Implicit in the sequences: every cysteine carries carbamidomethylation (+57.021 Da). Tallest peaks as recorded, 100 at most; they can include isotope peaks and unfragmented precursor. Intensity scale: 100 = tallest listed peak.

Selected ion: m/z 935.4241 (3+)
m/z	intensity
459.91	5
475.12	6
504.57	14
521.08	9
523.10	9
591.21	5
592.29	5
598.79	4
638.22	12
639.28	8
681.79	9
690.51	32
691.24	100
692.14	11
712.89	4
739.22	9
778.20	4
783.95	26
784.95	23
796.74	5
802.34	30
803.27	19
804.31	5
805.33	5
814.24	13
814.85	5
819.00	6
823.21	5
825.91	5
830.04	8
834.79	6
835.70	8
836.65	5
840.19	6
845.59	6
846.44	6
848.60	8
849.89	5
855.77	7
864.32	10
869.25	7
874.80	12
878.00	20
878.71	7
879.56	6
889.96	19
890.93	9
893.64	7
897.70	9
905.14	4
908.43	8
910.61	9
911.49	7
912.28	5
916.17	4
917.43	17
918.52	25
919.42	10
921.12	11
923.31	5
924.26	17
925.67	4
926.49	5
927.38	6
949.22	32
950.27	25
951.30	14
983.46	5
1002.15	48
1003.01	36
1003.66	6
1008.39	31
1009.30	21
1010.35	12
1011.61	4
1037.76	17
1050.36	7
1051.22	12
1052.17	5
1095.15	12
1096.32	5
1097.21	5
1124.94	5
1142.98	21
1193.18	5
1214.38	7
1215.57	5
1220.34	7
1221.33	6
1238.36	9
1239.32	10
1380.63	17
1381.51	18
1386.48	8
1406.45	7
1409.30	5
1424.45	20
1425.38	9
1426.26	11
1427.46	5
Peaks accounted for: 523.10 is y5, 638.22 is y6 +N(+0.98), 739.22 is y7 +T, 840.19 is y8 +T, 1008.39 is y10 +PA, 1380.63 is y14, 691.24 is y14 2+, 783.95 is y15 2+ +W, 878.00 is y17 2+ +ST, 1002.15 is y19 2+ +FT, 1037.76 is y20 2+ +A, 1142.98 is y22 2+ +PL, 521.08 is b4, 802.34 is b7 +PLA, 949.22 is b8 +F, 1050.36 is b9 +T, 1238.36 is b11 +ST, 1424.45 is b12 +W, 889.96 is b16-H2O 2+, 803.27 is b7 isotope, 950.27 is b8 isotope, 1009.30 is y10 isotope, 1381.51 is y14 isotope, 1425.38 is b12 isotope
Candidates:
* MMEEPLAFTSTWPSTSPATTN(+0.98)GGYAR: 0.95
Modifications: deamidation on N21
Monoisotopic mass: 2803.2469 Da
Precursor mass error: +1.3 ppm
Cleavages seen: 12 of 25
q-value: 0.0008
Order taken from the database: M1-E4, P5-L6, S10-T11, P13-S16, P17-A18, G22-R26

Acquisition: Digested with trypsin. Ion dissociation was performed by CID. Low-resolution MS/MS; allow 0.5 m/z on fragment masses.